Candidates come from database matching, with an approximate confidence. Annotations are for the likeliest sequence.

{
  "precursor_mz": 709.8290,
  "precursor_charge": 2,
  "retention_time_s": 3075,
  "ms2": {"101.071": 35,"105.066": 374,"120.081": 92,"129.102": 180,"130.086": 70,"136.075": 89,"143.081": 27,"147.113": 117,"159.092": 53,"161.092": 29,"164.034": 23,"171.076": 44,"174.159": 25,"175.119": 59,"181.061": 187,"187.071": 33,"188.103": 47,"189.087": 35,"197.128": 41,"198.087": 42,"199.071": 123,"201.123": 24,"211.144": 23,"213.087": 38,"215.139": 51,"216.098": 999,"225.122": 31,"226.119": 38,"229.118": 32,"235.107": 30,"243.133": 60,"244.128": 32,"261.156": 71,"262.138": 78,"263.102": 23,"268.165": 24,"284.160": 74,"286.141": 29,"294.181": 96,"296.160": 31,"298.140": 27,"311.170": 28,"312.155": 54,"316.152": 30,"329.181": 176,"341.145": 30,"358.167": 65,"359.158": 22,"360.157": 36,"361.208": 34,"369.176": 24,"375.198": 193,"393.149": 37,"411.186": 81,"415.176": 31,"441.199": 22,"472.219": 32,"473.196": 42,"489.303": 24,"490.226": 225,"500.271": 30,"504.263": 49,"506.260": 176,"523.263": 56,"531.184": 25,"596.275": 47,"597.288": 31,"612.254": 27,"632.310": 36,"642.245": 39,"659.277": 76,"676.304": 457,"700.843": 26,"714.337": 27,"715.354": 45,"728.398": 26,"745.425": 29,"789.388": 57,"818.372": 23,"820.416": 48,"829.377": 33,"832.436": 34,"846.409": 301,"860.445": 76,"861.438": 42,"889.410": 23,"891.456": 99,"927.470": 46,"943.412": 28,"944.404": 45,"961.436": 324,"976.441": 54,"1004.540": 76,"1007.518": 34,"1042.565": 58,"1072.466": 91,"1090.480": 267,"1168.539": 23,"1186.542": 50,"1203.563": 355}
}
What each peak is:
  101.07 Imm-Q
  129.10 y1-H2O
  130.09 y1-NH3
  147.11 y1
  159.09 Imm-W
  188.10 a2
  198.09 b2-H2O
  199.07 b2-NH3
  215.14 internal LE-CO
  216.10 b2
  225.12 internal LE-H2O
  243.13 internal LE
  244.13 y2-NH3
  261.16 y2
  286.14 internal DGI
  311.17 b3-H2O
  312.16 b3-NH3
  329.18 b3
  375.20 y3
  441.20 b4-NH3
  472.22 y4-H2O
  473.20 y4-NH3
  490.23 y4
  659.28 y5-NH3
  676.30 y5
  789.39 y6
  829.38 y7-NH3
  846.41 y7
  944.40 y8-NH3
  961.44 y8
  1072.47 y9-H2O
  1090.48 y9
  1186.54 y10-NH3
  1203.56 y10
Hits:
1. SQLEDGIWDNNK, probability 99%
Elemental formula: C60H91N17O23; Calculated mass: 1417.6474 Da; Intensity explained: 59%; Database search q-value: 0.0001; Source protein: Sodium/alanine symporter (VC_2356, Q9KPL1); Taxon: Vibrio cholerae; Observed mass: 1417.643 Da; Order not fixed by the main ion series: S1-Q2

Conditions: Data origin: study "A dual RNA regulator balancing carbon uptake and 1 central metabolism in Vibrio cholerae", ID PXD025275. The sample comes from Vibrio cholerae O1 biovar El Tor str. N16961. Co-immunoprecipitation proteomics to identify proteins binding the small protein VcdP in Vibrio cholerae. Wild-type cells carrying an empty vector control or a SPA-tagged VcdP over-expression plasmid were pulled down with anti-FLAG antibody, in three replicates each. Enzymatic digestion was performed using trypsin. Tandem mass spectra were obtained on Q Exactive Plus by means of HCD fragmentation.